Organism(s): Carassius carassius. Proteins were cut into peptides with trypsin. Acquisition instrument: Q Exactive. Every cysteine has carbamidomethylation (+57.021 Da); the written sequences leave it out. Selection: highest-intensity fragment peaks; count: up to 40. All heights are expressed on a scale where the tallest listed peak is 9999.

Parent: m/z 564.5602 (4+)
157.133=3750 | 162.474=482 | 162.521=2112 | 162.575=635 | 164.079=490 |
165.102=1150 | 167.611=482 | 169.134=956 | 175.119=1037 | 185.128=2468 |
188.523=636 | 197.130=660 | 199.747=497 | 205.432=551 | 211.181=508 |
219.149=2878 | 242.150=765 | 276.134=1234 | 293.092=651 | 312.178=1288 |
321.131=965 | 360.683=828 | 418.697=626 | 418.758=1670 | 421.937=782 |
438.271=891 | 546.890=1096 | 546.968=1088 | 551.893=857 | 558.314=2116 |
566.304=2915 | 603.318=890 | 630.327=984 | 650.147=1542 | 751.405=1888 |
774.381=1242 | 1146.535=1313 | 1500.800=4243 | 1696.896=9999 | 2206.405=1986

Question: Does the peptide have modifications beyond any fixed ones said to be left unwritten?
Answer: Modifications to report: none.

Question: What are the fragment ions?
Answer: 157.133 is a2+, 169.134 is internal PV-CO, 175.119 is y1+, 185.128 is b2+, 197.130 is internal PV, 242.150 is internal IQ, 276.134 is internal FQ, 312.178 is y2+, 438.271 is internal QPVI, 558.314 is y4+, 566.304 is y14+++, 630.327 is y10++, 774.381 is y6+, 1696.896 is y14+

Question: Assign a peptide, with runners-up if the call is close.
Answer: ALVFQPVIQLKDETDFVHR
Confidence: 99%

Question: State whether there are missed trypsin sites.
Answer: The enzyme failed to cut after K11, giving a count of 1.